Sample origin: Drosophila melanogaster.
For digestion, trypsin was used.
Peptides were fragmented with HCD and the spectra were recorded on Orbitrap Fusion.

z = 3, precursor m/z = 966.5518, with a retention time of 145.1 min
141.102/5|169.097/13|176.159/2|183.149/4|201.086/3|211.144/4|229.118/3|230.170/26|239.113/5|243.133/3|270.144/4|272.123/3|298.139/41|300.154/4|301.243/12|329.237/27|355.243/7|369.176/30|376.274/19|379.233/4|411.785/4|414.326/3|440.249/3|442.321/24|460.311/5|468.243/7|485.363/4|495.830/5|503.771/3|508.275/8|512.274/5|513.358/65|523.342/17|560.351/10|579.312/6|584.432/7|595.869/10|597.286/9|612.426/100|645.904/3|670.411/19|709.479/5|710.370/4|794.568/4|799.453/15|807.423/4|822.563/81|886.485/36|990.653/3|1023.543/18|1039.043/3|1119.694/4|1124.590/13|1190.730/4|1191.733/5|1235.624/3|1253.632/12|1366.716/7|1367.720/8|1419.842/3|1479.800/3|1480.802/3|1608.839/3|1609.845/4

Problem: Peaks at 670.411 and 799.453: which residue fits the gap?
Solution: The distance between the peaks is 129.042, which fits the residue mass of glutamate (E), 129.043.

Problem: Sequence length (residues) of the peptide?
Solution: It contains 22 residues.

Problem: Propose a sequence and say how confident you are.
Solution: [TMT6plex]-VIAVPLPAEAVELLETHSEFFK[TMT6plex] (0.99)

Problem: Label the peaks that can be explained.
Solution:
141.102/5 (PA-CO internal)|169.097/13 (PA internal)|176.159/2 (unknown)|183.149/4 (PL-CO internal)|201.086/3 (AE internal)|211.144/4 (PL internal)|229.118/3 (VE internal)|230.170/26 (whole tag)|239.113/5 (TH internal)|243.133/3 (EL internal)|270.144/4 (unknown)|272.123/3 (AEA internal)|298.139/41 (PAE internal)|300.154/4 (EAV internal)|301.243/12 (a1)|329.237/27 (b1)|355.243/7 (unknown)|369.176/30 (PAEA internal)|376.274/19 (y1)|379.233/4 (PLPA internal)|411.785/4 (unknown)|414.326/3 (a2)|440.249/3 (unknown)|442.321/24 (b2)|460.311/5 (unknown)|468.243/7 (PAEAV internal)|485.363/4 (a3)|495.830/5 (unknown)|503.771/3 (unknown)|508.275/8 (PLPAE internal)|512.274/5 (y6++)|513.358/65 (b3)|523.342/17 (y2)|560.351/10 (unknown)|579.312/6 (PLPAEA internal)|584.432/7 (a4)|595.869/10 (unknown)|597.286/9 (PAEAVE internal)|612.426/100 (b4)|645.904/3 (unknown)|670.411/19 (y3)|709.479/5 (b5)|710.370/4 (unknown)|794.568/4 (a6)|799.453/15 (y4)|807.423/4 (unknown)|822.563/81 (b6)|886.485/36 (y5)|990.653/3 (b8)|1023.543/18 (y6)|1039.043/3 (unknown)|1119.694/4 (b9)|1124.590/13 (y7)|1190.730/4 (b10)|1191.733/5 (b10 13C)|1235.624/3 (y8-H2O)|1253.632/12 (y8)|1366.716/7 (y9)|1367.720/8 (y9 13C)|1419.842/3 (unknown)|1479.800/3 (y10)|1480.802/3 (y10 13C)|1608.839/3 (y11)|1609.845/4 (y11 13C)

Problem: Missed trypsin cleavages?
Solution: None.

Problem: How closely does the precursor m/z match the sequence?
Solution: The m/z should be 966.5525 in theory, so the error is -0.7 ppm.

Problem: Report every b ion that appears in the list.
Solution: b1, b2, b3, b4, b5, b6, b8, b9 and b10.

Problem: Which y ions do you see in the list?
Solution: y1, y2, y3, y4, y5, y6, y7, y8, y9, y10 and y11.